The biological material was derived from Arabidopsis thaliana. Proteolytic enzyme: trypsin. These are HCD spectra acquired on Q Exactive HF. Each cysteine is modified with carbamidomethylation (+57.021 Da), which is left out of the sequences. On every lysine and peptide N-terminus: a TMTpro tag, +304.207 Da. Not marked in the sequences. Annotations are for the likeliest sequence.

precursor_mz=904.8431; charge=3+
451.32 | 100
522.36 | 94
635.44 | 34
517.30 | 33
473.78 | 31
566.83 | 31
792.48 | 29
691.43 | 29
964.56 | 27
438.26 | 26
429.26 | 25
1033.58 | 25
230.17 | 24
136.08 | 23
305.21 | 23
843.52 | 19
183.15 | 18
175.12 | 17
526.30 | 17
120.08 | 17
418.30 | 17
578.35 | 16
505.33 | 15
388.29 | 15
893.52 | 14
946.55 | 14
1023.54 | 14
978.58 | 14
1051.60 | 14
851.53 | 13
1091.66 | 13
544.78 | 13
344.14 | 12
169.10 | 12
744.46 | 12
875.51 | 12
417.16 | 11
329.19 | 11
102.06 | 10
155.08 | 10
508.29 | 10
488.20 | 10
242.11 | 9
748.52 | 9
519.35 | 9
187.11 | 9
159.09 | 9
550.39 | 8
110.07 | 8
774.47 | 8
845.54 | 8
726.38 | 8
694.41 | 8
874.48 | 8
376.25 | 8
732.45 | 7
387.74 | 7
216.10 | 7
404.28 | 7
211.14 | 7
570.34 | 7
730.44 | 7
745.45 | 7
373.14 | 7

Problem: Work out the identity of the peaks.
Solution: y1 at 451.32, y2 at 522.36, y3 at 635.44, y4 at 748.52, y6 at 978.58, y7 at 1091.66, b1 at 376.25, b3 at 578.35, b4 at 691.43, b5 at 792.48, b6 at 893.52, b7 at 964.56, b8 at 1051.60, y2-NH3 at 505.33, y5-H2O at 845.54, b5-H2O at 774.47, b6-H2O at 875.51, b7-H2O at 946.55, b8-H2O at 1033.58, int. SV-H2O at 169.10, int. SV at 187.11, int. IDD at 344.14, int. DDAA at 373.14, int. SVDD at 417.16, whole tag at 305.21

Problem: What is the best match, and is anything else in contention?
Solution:
1. ATTLTTASVDDAAVIDDLIAK | 99%

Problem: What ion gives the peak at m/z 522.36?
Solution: At m/z 522.36 the ion is y2, which denotes the last 2 residues (AK), charge 1+.